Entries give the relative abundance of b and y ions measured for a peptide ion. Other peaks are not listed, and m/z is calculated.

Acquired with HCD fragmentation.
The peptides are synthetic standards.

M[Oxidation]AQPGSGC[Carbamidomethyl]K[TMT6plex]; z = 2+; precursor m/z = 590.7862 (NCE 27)
219.080: 14% "b(2)" | 347.138: 55% "b(3)" | 376.276: 6% "y(1)"
417.721: 35% "y(6) 2+" | 481.750: 10% "y(7) 2+" | 536.306: 1% "y(2)"
588.245: 2% "b(6)" | 593.328: 9% "y(3)" | 680.360: 3% "y(4)"
737.381: 3% "y(5)" | 834.434: 100% "y(6)" | 962.493: 2% "y(7)"

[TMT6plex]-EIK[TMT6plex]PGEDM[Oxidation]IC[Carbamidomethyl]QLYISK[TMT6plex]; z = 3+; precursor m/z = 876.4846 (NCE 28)
359.213: 10% "b(1)" | 376.276: 25% "y(1)" | 415.281: 25% "b(3) 2+"
463.308: 80% "y(2)" | 472.297: 10% "b(2)" | 556.839: 15% "b(6) 2+"
576.392: 60% "y(3)" | 614.353: 100% "b(7) 2+" | 687.871: 25% "b(8) 2+"
739.455: 85% "y(4)" | 744.413: 25% "b(9) 2+" | 824.428: 30% "b(10) 2+"
829.555: 15% "b(3)" | 852.539: 35% "y(5)" | 888.457: 55% "b(11) 2+"
899.949: 5% "y(13) 2+" | 944.999: 45% "b(12) 2+" | 980.598: 15% "y(6)"
1026.531: 25% "b(13) 2+" | 1083.073: 10% "b(14) 2+" | 1140.628: 15% "y(7)"
1227.698: 5% "b(7)" | 1400.748: 5% "y(9)"

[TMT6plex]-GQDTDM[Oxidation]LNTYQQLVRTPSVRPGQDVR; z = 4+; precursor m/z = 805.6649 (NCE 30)
175.119: 5% "y(1)" | 274.187: 100% "y(2)" | 530.277: 5% "b(3)"
671.347: 4% "y(6)" | 746.352: 5% "b(5)" | 825.436: 4% "y(21) 3+"
850.438: 2% "b(20) 3+" | 893.387: 2% "b(6)" | 897.461: 4% "y(23) 3+"
982.824: 95% "b(24) 3+" | 1015.847: 2% "b(25) 3+"

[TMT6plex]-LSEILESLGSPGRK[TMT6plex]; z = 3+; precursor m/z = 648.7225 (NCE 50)
343.254: 26% "b(1)" | 343.729: 2% "y(4) 2+" | 376.276: 34% "y(1)"
430.286: 26% "b(2)" | 472.298: 1% "y(7) 2+" | 515.814: 2% "y(8) 2+"
559.329: 100% "b(3)" | 672.413: 54% "b(4)" | 686.451: 7% "y(4)"
773.483: 2% "y(5)" | 785.497: 20% "b(5)" | 830.505: 7% "y(6)"
914.540: 11% "b(6)" | 943.589: 4% "y(7)" | 1001.572: 5% "b(7)"
1030.621: 8% "y(8)" | 1159.663: 5% "y(9)" | 1272.747: 4% "y(10)"

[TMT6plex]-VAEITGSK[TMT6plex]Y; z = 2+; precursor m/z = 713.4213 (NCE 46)
182.081: 1% "y(1)" | 329.239: 75% "b(1)" | 400.276: 60% "b(2)"
529.318: 100% "b(3)" | 539.339: 12% "y(2)" | 626.371: 7% "y(3)"
642.402: 18% "b(4)" | 683.393: 14% "y(4)" | 743.450: 7% "b(5)"
784.440: 13% "y(5)" | 800.472: 5% "b(6)" | 887.504: 3% "b(7)"
897.524: 4% "y(6)" | 1026.567: 2% "y(7)" | 1097.604: 3% "y(8)"

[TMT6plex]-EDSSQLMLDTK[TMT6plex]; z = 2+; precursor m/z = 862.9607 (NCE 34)
359.213: 20% "b(1)" | 376.276: 62% "y(1)" | 474.240: 52% "b(2)"
477.323: 100% "y(2)" | 561.272: 11% "b(3)" | 592.350: 28% "y(3)"
648.304: 12% "b(4)" | 705.434: 16% "y(4)" | 776.362: 34% "b(5)"
836.475: 21% "y(5)" | 889.446: 31% "b(6)" | 949.559: 12% "y(6)"
1020.487: 22% "b(7)" | 1077.618: 5% "y(7)" | 1133.571: 8% "b(8)"
1164.650: 4% "y(8)" | 1248.598: 29% "b(9)" | 1251.682: 10% "y(9)"
1366.708: 5% "y(10)"

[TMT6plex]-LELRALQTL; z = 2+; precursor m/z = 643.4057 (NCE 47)
132.102: 19% "y(1)" | 233.150: 15% "y(2)" | 343.254: 44% "b(1)"
361.208: 3% "y(3)" | 371.245: 33% "b(4) 2+" | 406.763: 4% "b(5) 2+"
463.305: 6% "b(6) 2+" | 472.297: 100% "b(2)" | 527.335: 8% "b(7) 2+"
585.381: 34% "b(3)" | 701.430: 17% "y(6)" | 741.482: 6% "b(4)"
814.515: 28% "y(7)" | 925.603: 7% "b(6)" | 943.557: 11% "y(8)"

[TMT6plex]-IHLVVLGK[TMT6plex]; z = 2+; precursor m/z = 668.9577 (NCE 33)
343.254: 100% "b(1)" | 376.276: 22% "y(1)" | 433.297: 77% "y(2)"
480.313: 61% "b(2)" | 481.323: 14% "b(7) 2+" | 497.834: 27% "y(7) 2+"
546.381: 53% "y(3)" | 593.397: 71% "b(3)" | 645.450: 89% "y(4)"
692.466: 56% "b(4)" | 744.518: 75% "y(5)" | 791.534: 45% "b(5)"
857.602: 61% "y(6)" | 904.618: 36% "b(6)" | 961.640: 17% "b(7)"
994.661: 84% "y(7)"

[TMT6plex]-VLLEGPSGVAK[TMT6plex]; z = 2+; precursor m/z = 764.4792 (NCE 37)
329.239: 100% "b(1)" | 376.276: 49% "y(1)" | 394.247: 2% "y(6) 2+"
442.323: 98% "b(2)" | 447.313: 49% "y(2)" | 546.381: 11% "y(3)"
555.407: 59% "b(3)" | 603.403: 21% "y(4)" | 684.449: 66% "b(4)"
690.435: 9% "y(5)" | 741.471: 28% "b(5)" | 787.488: 42% "y(6)"
838.524: 1% "b(6)" | 844.509: 89% "y(7)" | 925.556: 6% "b(7)"
973.552: 41% "y(8)" | 982.577: 15% "b(8)" | 1081.646: 15% "b(9)"
1086.636: 28% "y(9)" | 1152.683: 8% "b(10)" | 1199.720: 30% "y(10)"

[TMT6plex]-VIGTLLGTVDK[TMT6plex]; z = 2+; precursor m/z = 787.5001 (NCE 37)
329.239: 93% "b(1)" | 376.276: 100% "y(1)" | 442.323: 39% "b(2)"
491.303: 24% "y(2)" | 499.344: 20% "b(3)" | 590.371: 12% "y(3)"
600.392: 37% "b(4)" | 691.419: 11% "y(4)" | 713.476: 33% "b(5)"
748.440: 43% "y(5)" | 826.560: 22% "b(6)" | 861.524: 23% "y(6)"
883.581: 8% "b(7)" | 974.608: 10% "y(7)" | 984.629: 7% "b(8)"
1075.656: 6% "y(8)" | 1083.698: 2% "b(9)" | 1132.677: 20% "y(9)"
1198.724: 12% "b(10)" | 1245.762: 19% "y(10)"

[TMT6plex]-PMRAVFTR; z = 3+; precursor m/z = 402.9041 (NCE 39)
175.119: 100% "y(1)" | 212.121: 2% "y(3) 2+" | 276.167: 22% "y(2)"
307.686: 35% "b(3) 2+" | 327.223: 5% "b(1)" | 343.204: 14% "b(4) 2+"
375.224: 4% "y(6) 2+" | 392.739: 32% "b(5) 2+" | 423.235: 73% "y(3)"
440.745: 8% "y(7) 2+" | 458.263: 39% "b(2)" | 466.273: 21% "b(6) 2+"
522.303: 37% "y(4)" | 593.341: 46% "y(5)" | 749.442: 1% "y(6)"
784.470: 2% "b(5)"